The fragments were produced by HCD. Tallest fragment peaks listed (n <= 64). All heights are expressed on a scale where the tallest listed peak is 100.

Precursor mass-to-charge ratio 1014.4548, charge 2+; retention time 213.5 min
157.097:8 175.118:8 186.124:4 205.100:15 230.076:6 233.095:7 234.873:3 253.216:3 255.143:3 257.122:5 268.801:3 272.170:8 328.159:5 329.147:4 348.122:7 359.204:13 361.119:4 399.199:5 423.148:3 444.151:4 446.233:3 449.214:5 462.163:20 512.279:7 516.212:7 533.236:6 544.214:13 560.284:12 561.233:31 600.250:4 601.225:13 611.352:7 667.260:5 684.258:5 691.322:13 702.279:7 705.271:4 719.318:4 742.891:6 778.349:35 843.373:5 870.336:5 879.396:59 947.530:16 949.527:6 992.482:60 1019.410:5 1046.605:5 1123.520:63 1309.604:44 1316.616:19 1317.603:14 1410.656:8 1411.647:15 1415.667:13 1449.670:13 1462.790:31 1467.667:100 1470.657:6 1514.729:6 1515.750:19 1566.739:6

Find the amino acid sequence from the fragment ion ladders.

Precursor m/z 1014.4548, charge 2+, neutral mass 2026.895 Da.

Take water plus a proton (19.018) as the start and read the y series from the C-terminus:
y1 175.118: +156.100 = R
y2 272.170: +97.052 = P
y3 359.204: +87.034 = S
y4 446.233: +87.029 = S
y5 560.284: +114.051 = N
y6 691.322: +131.038 = M
y7 778.349: +87.027 = S
y8 879.396: +101.047 = T
y9 992.482: +113.086 = L/I
y10 1123.520: +131.038 = M
y11 1309.604: +186.084 = W
y12 1410.656: +101.052 = T
y13 1467.667: +57.011 = G
y14 1566.739: +99.072 = V
Taking the last y ion from MH+ leaves 461.16 = a gap that this step does not resolve

For the b series, read from the N-terminus and start from a proton (1.007):
b2 233.095: +232.088 = a gap consistent with M + T
b3 348.122: +115.027 = D
b4 462.163: +114.041 = N
b5 561.233: +99.070 = V

Result: <gap 232.088>DNVGTWMLTSMNSSPR, incomplete where a mass is shown. I and L are not distinguished.

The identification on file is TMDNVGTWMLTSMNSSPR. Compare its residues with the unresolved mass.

TM accounts for the 232.088 gap (calc. 232.088).
Total: 2026.891 Da calculated, 2026.895 Da from the precursor.

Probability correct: 0.99
Fragment matches:
m/z 157.097: int VG
m/z 175.118: y1
m/z 205.100: a2
m/z 230.076: int DN
m/z 233.095: b2
m/z 255.143: y2-17
m/z 272.170: y2
m/z 329.147: int DNV
m/z 348.122: b3
m/z 359.204: y3
m/z 361.119: int MDN
m/z 444.151: b4-18
m/z 446.233: y4
m/z 462.163: b4
m/z 533.236: a5
m/z 560.284: y5
m/z 561.233: b5
m/z 600.250: b6-18
m/z 601.225: b6-17
m/z 691.322: y6
m/z 702.279: b7-17
m/z 778.349: y7
m/z 879.396: y8
m/z 992.482: y9
m/z 1123.520: y10
m/z 1309.604: y11
m/z 1410.656: y12
m/z 1449.670: y13-18
m/z 1467.667: y13
m/z 1566.739: y14